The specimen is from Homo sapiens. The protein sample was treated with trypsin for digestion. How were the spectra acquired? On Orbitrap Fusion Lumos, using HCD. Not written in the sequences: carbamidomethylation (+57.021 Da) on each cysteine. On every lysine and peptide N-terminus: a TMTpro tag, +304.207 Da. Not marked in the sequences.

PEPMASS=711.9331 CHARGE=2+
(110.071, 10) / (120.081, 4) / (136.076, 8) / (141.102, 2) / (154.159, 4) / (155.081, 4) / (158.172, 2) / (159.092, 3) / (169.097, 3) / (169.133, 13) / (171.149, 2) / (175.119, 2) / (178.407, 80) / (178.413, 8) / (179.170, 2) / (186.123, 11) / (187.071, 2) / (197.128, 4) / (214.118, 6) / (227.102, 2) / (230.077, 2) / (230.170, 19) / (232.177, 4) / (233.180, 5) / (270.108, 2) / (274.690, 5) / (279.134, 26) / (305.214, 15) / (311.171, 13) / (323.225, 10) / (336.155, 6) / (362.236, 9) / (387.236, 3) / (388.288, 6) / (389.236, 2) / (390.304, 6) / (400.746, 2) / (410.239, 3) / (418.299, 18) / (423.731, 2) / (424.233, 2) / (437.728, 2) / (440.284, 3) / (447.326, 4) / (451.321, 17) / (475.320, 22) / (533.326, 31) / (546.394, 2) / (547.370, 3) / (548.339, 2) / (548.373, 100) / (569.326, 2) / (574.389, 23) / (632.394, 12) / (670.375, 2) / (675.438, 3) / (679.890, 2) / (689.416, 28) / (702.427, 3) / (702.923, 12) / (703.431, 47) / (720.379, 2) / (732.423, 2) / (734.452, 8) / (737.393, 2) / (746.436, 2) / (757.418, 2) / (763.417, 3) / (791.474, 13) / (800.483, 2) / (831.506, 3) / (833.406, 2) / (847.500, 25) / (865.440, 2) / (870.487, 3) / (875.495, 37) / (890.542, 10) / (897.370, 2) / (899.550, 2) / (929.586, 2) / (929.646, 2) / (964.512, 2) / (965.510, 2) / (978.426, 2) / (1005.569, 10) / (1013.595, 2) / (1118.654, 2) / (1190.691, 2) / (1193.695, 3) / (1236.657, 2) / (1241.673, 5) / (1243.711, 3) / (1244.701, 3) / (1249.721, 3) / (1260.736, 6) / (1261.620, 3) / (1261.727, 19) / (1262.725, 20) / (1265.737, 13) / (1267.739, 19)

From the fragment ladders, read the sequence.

For the precursor at m/z 711.9331 in charge state 2+, the neutral mass is 1421.852 Da.

y ladder as read from the C-terminus, with water plus a proton (19.018) as the base:
y1 451.321: +432.303 = K(+304.21)
y2 548.373: +97.052 = P
y3 734.452: +186.079 = W
y4 791.474: +57.022 = G
y5 890.542: +99.068 = V
y6 1005.569: +115.027 = D
The whole peptide (MH+) lies 417.29 above the last y ion, matching L/I with the terminal +304.21

b ions: N-terminus first, starting mass one proton (1.007):
b1 418.299: +417.292 = L/I with the terminal +304.21
b2 533.326: +115.027 = D
b3 632.394: +99.068 = V
b4 689.416: +57.022 = G
b5 875.495: +186.079 = W
Delta mass, final b ion to full peptide (MH+ minus water): 529.35 = possibly K(+304.21) + P (order not shown)

Assigned peptide LDVGWPK, theoretical mass 1421.853 Da. Caveat: nothing in these steps tells L from I.

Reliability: 0.99
Assignments: imm(W) 159.09; tag ion 305.21; a1 390.30; b1 418.30; y1 451.32; b2 533.33; y2 548.37; b3 632.39; b4 689.42; p-H2O²⁺ 702.92; y3 734.45; y4 791.47; a5 847.50; b5 875.50; y5 890.54; y6 1005.57